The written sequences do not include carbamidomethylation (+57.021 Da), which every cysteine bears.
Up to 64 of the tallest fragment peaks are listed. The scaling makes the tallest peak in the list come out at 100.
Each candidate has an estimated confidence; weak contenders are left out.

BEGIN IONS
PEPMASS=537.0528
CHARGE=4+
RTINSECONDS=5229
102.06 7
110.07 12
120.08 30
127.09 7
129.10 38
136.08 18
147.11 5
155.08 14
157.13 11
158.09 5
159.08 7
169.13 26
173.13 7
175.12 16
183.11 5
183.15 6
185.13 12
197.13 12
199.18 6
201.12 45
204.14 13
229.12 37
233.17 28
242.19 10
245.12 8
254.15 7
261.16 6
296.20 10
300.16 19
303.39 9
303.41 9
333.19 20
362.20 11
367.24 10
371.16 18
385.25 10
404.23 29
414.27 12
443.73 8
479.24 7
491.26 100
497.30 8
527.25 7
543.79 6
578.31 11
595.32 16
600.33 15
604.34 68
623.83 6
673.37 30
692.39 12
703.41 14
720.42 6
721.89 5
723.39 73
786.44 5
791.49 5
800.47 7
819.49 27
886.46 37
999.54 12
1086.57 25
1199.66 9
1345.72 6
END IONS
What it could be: {"LKVNAGHVPGTDVGPVISAASR": "98%"}
Elemental formula: C93H157N29O29
Share of listed intensity explained: 40%
Bonds covered: 11 of 21
Precursor neutral mass: 2144.182 Da
Residues whose order the peaks leave open: L1-K2, V3-H7, P9-D12, V13-G14, A20-S21
Ion assignments:
immonium H: 110.07
y1-NH3: 158.09
y1: 175.12
b2: 242.19
y2-NH3: 245.12
VPG internal: 254.15
y3: 333.19
GPVI internal: 367.24
PGTD internal: 371.16
y4: 404.23
y5: 491.26
PGTDVG internal: 527.25
y12-NH3++: 578.31
b12++: 595.32
y6: 604.34
b14++: 673.37
y7: 703.41
b7: 720.42
b15++: 721.89
a8: 791.49
y8: 800.47
b8: 819.49
b14: 1345.72

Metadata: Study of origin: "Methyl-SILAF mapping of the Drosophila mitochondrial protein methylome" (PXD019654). Species: Drosophila melanogaster. enzyme=trypsin. Acquired with HCD fragmentation.